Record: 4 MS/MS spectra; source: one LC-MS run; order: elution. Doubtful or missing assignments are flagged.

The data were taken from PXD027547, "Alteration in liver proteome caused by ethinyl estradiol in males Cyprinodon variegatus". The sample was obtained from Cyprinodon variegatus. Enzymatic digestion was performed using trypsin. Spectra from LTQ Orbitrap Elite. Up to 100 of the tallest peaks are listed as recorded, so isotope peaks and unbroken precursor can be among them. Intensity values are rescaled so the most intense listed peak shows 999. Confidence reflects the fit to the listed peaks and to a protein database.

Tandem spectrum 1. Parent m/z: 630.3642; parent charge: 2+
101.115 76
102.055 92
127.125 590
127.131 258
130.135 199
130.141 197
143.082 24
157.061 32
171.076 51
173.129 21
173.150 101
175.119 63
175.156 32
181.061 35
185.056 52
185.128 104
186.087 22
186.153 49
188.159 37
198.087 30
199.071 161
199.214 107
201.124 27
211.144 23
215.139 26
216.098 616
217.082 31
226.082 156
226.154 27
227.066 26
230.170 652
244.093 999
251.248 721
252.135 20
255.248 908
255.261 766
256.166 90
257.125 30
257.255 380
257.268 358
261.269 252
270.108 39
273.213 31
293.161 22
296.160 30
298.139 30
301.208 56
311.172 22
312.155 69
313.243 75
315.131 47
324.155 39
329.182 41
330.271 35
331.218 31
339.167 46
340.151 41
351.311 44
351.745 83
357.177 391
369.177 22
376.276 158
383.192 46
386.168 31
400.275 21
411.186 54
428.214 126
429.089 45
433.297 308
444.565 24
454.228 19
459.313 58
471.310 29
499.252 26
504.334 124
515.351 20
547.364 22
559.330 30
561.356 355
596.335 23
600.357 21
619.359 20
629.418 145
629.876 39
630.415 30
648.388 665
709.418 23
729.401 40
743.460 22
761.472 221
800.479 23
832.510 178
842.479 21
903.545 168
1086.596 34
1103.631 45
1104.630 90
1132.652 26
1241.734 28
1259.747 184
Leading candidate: NEIAALSGAGK(tmt) - near certain
Explained intensity: 52%; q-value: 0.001
Identified fragments:
102.055 → Imm-E
127.125 → tag reporter
127.131 → tag reporter
130.135 → tag reporter
130.141 → tag reporter
186.087 → internal-GAG
216.098 → a2
226.082 → b2-H2O
227.066 → b2-NH3
230.170 → cleaved tag
244.093 → b2
256.166 → internal-IAA
329.182 → a3
339.167 → b3-H2O
340.151 → b3-NH3
357.177 → b3
376.276 → y1
411.186 → b4-NH3
428.214 → b4
433.297 → y2
499.252 → b5
504.334 → y3
561.356 → y4
648.388 → y5
743.460 → y6-H2O
761.472 → y6
832.510 → y7
903.545 → y8

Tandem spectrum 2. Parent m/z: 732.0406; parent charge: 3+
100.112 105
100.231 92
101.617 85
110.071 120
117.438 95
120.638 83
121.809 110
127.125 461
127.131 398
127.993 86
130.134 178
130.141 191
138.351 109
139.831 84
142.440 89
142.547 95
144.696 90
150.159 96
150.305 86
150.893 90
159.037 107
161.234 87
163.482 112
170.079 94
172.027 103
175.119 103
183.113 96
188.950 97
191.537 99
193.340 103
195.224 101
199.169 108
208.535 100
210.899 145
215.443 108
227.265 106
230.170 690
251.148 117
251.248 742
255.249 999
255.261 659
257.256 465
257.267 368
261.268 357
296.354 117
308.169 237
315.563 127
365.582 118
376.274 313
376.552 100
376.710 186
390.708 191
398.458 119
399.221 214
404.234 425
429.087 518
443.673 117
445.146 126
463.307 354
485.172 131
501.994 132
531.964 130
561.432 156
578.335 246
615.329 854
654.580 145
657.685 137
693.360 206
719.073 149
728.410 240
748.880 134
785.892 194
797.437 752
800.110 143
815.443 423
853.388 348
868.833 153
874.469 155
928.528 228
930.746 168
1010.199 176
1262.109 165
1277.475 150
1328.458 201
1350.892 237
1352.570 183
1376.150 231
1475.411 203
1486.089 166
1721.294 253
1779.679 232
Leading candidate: (tmt)-SSPNLSIIAGGN(deam)C(cam)DDSK(tmt) - very likely
Explained intensity: 32%
Identified fragments:
127.125 → tag reporter
127.131 → tag reporter
130.134 → tag reporter
130.141 → tag reporter
230.170 → cleaved tag
376.274 → y1
404.234 → b2
463.307 → y2
578.335 → y3
615.329 → b4
693.360 → y4
728.410 → b5
797.437 → b6-H2O
815.443 → b6
853.388 → y5
928.528 → b7

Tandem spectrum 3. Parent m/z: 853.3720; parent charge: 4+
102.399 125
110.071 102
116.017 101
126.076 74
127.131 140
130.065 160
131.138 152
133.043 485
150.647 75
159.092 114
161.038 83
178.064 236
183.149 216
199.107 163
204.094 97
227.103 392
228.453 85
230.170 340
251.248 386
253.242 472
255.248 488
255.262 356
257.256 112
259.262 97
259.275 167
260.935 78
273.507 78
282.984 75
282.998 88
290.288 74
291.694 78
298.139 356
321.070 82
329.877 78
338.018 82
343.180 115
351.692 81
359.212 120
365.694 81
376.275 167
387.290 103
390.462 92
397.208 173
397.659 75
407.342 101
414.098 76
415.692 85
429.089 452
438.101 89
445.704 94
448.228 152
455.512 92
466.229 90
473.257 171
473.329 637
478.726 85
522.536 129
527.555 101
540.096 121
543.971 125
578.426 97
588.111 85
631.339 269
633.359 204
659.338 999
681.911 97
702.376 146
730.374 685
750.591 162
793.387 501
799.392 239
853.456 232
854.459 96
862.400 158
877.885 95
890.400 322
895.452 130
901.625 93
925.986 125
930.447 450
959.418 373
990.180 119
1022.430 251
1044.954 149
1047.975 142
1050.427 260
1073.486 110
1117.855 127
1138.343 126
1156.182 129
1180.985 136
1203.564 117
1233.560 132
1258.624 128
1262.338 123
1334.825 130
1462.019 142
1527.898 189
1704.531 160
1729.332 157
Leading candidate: (tmt)-EGGWAC(cam)C(cam)PLPEAVC(cam)C(cam)EDFIHC(cam)C(cam)PK(tmt) - very likely
Explained intensity: 37%; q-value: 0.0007
Identified fragments:
110.071 → Imm-H
127.131 → tag reporter
131.138 → tag reporter
133.043 → Imm-C(cam)
159.092 → Imm-W
230.170 → cleaved tag
298.139 → internal-PEA
359.212 → b1
376.275 → y1
397.208 → internal-PEAV
473.257 → b3
473.329 → y2
631.339 → a4
633.359 → y3
659.338 → b4
702.376 → a5
730.374 → b5
793.387 → y4
890.400 → b6
930.447 → y5
1050.427 → b7

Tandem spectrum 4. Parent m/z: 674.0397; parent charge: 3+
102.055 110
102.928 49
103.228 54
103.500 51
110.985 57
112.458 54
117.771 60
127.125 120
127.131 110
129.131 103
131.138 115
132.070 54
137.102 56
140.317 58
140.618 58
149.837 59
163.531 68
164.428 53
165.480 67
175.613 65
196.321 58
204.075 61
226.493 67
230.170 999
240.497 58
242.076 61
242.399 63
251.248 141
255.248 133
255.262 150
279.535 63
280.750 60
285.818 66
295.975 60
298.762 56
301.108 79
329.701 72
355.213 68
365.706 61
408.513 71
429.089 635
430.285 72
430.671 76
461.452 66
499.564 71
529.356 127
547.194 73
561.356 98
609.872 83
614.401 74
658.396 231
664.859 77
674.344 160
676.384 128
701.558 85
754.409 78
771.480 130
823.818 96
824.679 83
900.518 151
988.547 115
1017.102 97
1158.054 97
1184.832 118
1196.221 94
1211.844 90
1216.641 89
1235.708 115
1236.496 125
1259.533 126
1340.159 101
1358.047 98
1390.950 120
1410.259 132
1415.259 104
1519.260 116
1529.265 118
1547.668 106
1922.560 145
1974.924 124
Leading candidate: (tmt)-SIVELEAEMLN(deam)GQK(tmt) - likely
Identified fragments:
102.055 → Imm-E
127.125 → tag reporter
127.131 → tag reporter
129.131 → tag reporter
131.138 → tag reporter
230.170 → cleaved tag
430.285 → b2
529.356 → b3
561.356 → y3
658.396 → b4
676.384 → y4
771.480 → b5
900.518 → b6